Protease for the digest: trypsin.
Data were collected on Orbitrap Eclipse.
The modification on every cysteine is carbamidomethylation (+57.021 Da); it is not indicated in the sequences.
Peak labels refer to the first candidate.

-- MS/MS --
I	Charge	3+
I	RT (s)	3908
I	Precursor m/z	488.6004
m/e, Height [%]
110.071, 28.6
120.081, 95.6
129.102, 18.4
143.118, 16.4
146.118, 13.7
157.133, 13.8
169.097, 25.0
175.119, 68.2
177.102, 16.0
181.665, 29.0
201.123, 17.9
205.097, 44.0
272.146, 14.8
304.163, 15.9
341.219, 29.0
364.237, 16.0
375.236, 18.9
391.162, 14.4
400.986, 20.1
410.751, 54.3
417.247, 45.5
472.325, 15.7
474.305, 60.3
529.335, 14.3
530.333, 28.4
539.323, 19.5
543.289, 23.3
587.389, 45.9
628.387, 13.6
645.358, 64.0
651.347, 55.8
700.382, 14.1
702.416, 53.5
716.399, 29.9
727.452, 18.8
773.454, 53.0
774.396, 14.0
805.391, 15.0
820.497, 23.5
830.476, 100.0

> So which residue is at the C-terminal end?
That is arginine (R).

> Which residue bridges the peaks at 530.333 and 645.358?
Difference 115.025, in line with aspartate (D) (residue mass 115.027).

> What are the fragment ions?
* 175.119 = y1
* 304.163 = y2
* 417.247 = y3
* 530.333 = y4
* 645.358 = y5
* 716.399 = y6
* 364.237 = b3
* 651.347 = b6
* 110.071 = immonium H

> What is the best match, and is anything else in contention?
{"LLHSEAPADIIER": "very strong"}
Probable co-eluting peptide: FGADIVVTR (2+), giving b2 205.097, y3 375.236, b4 391.162, y4 474.305, y5 587.389, y6 702.416, y7 773.454, y8 830.476